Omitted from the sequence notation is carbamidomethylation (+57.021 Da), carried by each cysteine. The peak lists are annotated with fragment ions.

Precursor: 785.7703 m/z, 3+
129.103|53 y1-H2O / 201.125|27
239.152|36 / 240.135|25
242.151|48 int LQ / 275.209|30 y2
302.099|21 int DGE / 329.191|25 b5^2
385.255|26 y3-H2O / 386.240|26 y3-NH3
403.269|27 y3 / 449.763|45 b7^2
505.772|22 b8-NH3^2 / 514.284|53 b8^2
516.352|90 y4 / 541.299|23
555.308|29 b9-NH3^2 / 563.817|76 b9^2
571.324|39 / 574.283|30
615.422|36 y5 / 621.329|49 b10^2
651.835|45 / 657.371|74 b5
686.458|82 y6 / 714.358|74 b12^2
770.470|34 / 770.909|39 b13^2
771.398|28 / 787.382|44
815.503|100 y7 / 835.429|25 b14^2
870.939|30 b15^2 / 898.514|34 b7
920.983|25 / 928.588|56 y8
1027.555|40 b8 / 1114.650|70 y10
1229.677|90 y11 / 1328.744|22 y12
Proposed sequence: RKKEDLQEVDGEIEAVLQKK 99%
Modified residues: none; Molecular formula: C101H175N29O35; Calculated mass: 2354.2805 Da; Intensity explained: 80%; Species: Homo sapiens

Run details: The biological source of the sample is Homo sapiens. Cleaved with trypsin. Fragmentation: HCD.